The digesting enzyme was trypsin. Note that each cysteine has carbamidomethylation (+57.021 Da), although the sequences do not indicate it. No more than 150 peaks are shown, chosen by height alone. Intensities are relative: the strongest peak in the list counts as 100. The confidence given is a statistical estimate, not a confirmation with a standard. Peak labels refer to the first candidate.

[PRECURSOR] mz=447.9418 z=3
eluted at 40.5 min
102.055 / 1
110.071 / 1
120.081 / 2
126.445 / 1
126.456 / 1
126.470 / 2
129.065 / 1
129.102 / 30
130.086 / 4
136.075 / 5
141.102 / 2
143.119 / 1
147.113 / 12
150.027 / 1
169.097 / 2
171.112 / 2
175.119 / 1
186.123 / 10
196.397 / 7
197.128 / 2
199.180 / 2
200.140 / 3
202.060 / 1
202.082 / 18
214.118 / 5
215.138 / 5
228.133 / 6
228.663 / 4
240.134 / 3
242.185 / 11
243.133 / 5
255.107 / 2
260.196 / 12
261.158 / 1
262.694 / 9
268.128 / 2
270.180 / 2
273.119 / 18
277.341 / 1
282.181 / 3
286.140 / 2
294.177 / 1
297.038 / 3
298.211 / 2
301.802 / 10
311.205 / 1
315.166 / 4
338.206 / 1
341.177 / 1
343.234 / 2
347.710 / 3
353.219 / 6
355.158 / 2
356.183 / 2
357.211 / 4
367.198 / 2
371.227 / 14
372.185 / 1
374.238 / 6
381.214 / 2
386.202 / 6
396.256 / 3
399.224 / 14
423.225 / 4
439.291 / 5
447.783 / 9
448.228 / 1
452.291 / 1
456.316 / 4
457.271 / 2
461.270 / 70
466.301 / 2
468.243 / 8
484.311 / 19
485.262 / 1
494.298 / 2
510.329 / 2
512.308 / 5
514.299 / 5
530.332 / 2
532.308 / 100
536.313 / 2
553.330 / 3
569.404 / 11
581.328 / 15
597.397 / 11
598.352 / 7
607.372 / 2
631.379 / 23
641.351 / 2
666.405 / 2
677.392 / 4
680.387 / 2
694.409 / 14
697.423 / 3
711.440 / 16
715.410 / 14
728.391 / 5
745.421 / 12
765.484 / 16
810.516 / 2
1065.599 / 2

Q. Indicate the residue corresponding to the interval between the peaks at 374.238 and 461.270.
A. Between the peaks lies a gap of 87.032, matching serine (S), for which the residue mass is 87.032.

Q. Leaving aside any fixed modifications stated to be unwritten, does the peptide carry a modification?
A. No, nothing to report.

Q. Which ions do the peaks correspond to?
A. 532.308 (y(5)); 461.270 (y(4)); 129.102 (y(1)-18); 631.379 (y(6)); 484.311 (b(4)); 202.082 (int. SN); 273.119 (int. ASN); 711.440 (b(6)); 371.227 (b(3)); 694.409 (b(6)-17); 260.196 (y(2)); 147.113 (y(1)); 745.421 (y(7)); 597.397 (b(5)); 569.404 (a(5)); 242.185 (b(2)); 186.123 (int. NV-28); 598.352 (b(11)(2+)); 374.238 (y(3)); 386.202 (int. ASNI); 228.133 (int. LN); 353.219 (b(3)-18); 514.299 (y(5)-18); 215.138 (int. EI-28); 214.118 (int. NV); 243.133 (int. EI); 728.391 (y(7)-17); 357.211 (y(3)-17); 130.086 (y(1)-17); 315.166 (int. SNI); 456.316 (a(4)); 200.140 (int. LN-28); 347.710 (b(6)-17(2+)); 466.301 (b(4)-18); 255.107 (int. ASN-18); 1065.599 (b(10)-17); 810.516 (b(7)); 343.234 (a(3)); 171.112 (int. VA); 143.119 (int. VA-28); 102.055 (imm. E); 372.185 (int. NVAS)

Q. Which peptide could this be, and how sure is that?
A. LKEILNVASNIK
Confidence: 99%

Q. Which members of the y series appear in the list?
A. y1, y2, y3, y4, y5, y6 and y7.